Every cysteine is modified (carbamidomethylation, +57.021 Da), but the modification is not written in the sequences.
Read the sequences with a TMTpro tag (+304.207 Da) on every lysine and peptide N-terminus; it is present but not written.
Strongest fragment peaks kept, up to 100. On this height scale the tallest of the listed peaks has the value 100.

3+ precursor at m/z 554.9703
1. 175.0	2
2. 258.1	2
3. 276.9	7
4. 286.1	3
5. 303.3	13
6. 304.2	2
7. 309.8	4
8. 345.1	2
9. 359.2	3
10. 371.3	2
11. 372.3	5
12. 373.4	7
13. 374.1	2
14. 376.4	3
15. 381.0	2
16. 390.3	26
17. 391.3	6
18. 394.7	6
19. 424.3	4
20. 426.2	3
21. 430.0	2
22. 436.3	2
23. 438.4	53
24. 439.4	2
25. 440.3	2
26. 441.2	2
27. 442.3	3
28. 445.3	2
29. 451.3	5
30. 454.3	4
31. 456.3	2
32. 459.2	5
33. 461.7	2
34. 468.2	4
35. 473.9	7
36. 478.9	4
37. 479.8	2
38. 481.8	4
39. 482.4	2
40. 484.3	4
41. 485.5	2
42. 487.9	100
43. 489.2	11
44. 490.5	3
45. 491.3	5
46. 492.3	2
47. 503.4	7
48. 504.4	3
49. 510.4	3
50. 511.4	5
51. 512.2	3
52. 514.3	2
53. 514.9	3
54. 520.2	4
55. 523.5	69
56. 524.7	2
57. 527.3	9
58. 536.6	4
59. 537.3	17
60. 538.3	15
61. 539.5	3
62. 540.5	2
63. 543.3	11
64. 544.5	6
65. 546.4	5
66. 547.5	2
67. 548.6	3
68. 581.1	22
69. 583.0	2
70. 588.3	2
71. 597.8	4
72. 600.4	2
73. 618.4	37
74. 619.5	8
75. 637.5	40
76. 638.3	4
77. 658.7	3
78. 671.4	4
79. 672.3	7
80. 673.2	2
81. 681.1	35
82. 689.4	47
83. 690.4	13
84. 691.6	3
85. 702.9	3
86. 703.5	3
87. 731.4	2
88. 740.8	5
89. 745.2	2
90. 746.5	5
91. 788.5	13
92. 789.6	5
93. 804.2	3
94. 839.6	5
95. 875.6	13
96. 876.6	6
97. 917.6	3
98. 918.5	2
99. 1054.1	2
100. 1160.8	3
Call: ALEQEVADLSQR (99%)
Error: -1.1 ppm
Matched intensity: 66%
Cleavages seen: 8 of 11
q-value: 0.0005
Measured neutral mass: 1661.889 Da
Order taken from the database: E3-Q4, A7-D8, Q11-R12
Interpreted peaks:
487.9: b6^2
523.5: y9^2 or b7^2
438.4: b5^2
689.4: y6
637.5: b9^2
618.4: y5 or b3
681.1: b10^2
390.3: y3
581.1: b8^2
690.4: y6 M+1
788.5: y7
875.6: b5
303.3: y2
489.2: b2
503.4: y4
391.3: y3 M+1
876.6: b5 M+1
459.2: y8^2
746.5: b4
789.6: y7 M+1
376.4: b1
917.6: y8
1160.8: b8
504.4: y4 M+1
286.1: y2-NH3
918.5: y8 M+1

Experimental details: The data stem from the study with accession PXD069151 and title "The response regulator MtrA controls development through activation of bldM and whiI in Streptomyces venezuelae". Species of origin: Streptomyces venezuelae. Experimental condition: strain: NRRL B-65442; material: mycelium from agar colonies; time: 5 days; mixed channels: wild type and mtrA deletion, each on MYM agar and R2YE agar; genome: NZ_CP018074.1. The protease used was trypsin. These are CID spectra acquired on Orbitrap Eclipse. Expect fragment mass errors of up to 0.5 m/z.